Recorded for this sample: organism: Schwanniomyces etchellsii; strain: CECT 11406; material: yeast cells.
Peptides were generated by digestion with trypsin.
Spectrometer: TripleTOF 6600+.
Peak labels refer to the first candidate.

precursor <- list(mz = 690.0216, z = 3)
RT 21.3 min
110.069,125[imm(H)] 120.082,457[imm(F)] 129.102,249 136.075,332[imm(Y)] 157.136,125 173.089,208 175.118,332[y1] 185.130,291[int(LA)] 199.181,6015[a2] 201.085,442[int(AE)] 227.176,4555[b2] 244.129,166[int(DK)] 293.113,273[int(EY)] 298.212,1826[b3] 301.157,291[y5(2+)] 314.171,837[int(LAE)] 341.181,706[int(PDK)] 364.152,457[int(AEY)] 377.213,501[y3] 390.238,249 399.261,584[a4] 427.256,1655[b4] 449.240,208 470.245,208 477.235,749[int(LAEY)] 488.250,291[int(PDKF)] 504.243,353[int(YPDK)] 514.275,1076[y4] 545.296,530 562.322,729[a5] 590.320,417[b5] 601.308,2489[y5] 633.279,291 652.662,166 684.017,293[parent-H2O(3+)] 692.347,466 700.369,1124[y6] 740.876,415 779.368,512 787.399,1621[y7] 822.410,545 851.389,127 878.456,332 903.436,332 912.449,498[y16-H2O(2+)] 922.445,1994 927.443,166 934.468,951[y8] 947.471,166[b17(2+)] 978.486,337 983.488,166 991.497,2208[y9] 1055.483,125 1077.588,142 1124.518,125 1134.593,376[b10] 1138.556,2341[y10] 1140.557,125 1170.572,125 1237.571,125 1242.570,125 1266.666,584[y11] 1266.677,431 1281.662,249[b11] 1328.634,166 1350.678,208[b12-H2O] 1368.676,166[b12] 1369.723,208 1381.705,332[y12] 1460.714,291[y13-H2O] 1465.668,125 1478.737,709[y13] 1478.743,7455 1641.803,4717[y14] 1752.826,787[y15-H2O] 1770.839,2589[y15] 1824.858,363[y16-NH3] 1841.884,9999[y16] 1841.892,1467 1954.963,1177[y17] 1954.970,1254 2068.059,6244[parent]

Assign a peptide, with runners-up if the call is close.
{"LLAEYPDKFGFSVSHTTR": "99%"}